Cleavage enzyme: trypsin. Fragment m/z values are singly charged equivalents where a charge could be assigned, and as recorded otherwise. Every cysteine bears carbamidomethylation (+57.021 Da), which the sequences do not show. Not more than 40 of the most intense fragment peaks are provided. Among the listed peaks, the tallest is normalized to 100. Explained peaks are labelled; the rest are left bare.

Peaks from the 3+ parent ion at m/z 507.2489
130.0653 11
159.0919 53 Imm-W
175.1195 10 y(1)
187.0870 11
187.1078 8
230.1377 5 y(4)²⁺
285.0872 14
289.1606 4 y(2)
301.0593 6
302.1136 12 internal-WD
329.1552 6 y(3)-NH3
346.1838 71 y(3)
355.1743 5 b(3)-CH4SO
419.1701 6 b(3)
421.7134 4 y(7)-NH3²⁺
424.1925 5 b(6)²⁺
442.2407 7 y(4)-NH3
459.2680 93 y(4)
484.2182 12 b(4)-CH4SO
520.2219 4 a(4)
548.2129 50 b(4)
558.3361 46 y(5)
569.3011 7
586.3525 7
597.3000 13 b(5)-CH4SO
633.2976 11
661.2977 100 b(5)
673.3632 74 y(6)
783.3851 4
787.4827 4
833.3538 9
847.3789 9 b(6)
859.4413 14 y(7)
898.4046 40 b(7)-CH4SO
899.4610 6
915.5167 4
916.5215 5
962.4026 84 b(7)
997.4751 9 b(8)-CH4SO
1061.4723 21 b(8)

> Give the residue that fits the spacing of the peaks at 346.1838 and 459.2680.
The spacing of 113.0842 matches leucine or isoleucine (L/I), whose residue mass is 113.0841.

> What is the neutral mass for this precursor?
1518.725 Da, where the mass equals 3 times (m/z − 1.00728).

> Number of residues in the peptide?
Number of residues: 12.

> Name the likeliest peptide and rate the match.
RM[+15.9949]DELWDVIGNR
Chance of being right: 99%

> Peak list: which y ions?
y1, y2, y3, y4, y5, y6 and y7.

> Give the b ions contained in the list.
b3, b4, b5, b6, b7 and b8.

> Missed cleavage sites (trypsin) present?
1; cleavage was missed after R1.

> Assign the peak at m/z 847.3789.
m/z: 847.3789 | Ion: b(6) | Description: the first 6 residues (RMDELW), charge 1+